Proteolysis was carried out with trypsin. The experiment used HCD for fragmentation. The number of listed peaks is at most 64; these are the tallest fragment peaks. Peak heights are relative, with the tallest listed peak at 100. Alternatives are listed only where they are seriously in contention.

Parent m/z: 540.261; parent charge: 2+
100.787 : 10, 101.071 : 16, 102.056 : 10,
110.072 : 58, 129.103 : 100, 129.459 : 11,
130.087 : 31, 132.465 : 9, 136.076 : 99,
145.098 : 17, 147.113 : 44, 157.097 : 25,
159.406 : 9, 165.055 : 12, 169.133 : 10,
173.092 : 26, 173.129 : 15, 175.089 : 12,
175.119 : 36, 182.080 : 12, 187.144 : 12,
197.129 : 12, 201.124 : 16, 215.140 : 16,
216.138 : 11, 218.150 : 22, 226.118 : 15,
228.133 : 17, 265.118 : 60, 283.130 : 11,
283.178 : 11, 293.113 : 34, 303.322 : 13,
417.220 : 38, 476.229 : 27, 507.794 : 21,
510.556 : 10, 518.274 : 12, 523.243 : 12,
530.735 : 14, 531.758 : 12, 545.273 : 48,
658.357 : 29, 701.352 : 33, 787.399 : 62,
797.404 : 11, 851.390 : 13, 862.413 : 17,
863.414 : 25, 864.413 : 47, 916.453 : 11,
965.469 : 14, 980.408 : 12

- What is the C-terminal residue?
  Arginine, R.

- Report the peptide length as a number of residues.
  The peptide has 9 residues.

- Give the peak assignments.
  101.071 -> imm. Q, 102.056 -> imm. E, 136.076 -> imm. Y, 175.119 -> y1, 265.118 -> a2, 293.113 -> b2, 417.220 -> y4, 545.273 -> y5, 658.357 -> y6, 787.399 -> y7, 916.453 -> y8

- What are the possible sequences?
    YEELQGNAR: very strong, 99%

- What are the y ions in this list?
  y1, y4, y5, y6, y7 and y8.